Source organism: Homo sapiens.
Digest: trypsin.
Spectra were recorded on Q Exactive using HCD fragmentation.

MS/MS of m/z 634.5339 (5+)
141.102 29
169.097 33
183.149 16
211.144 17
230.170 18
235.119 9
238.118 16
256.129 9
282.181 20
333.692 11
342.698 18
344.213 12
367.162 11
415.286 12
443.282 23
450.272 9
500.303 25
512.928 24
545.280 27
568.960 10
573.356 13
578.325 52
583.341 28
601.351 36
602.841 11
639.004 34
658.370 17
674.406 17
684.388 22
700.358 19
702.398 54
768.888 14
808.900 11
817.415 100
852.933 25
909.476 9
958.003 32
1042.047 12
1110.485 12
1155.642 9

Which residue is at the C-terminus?
Lysine, symbol K.

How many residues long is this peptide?
Number of residues: 26.

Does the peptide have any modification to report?
Yes, this peptide has a TMT 6/10/11-plex tag on the N-terminus and a TMT 6/10/11-plex tag on K26.

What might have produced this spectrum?
[+229.1629]-GGVGTTPASEPAPLAPHEDHQQRETK[+229.1629]
Confidence: very strong

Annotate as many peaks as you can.
817.42 [y11++]; 702.40 [b6]; 578.33 [y7++]; 601.35 [b5]; 639.00 [y14+++]; 169.10 [int(PA)]; 958.00 [y14++]; 141.10 [int(PA-CO)]; 583.34 [b5-H2O]; 545.28 [y11+++]; 852.93 [y12++]; 500.30 [b4]; 512.93 [y10+++]; 443.28 [b3]; 684.39 [b6-H2O]; 282.18 [int(APL)]; 700.36 [y9++]; 230.17 [whole tag]; 211.14 [int(PL)]; 674.41 [a6]; 183.15 [int(PL-CO)]; 238.12 [int(PAS-H2O)]; 768.89 [y10++]; 573.36 [a5]; 1042.05 [y16++]; 415.29 [a3]; 344.21 [b2]; 808.90 [y11-NH3++]; 568.96 [y12+++]; 256.13 [int(PAS)]; 235.12 [int(PH)]; 909.48 [y13++]; 450.27 [int(PAPLA)]; 1155.64 [y7]

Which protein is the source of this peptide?
Calmin (CLMN, Q96JQ2), residues 803 to 828.

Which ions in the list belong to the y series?
y7, y9, y10, y11, y12, y13, y14 and y16.

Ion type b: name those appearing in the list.
b2, b3, b4, b5 and b6.

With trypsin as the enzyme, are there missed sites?
Yes: after R23 (1 in all).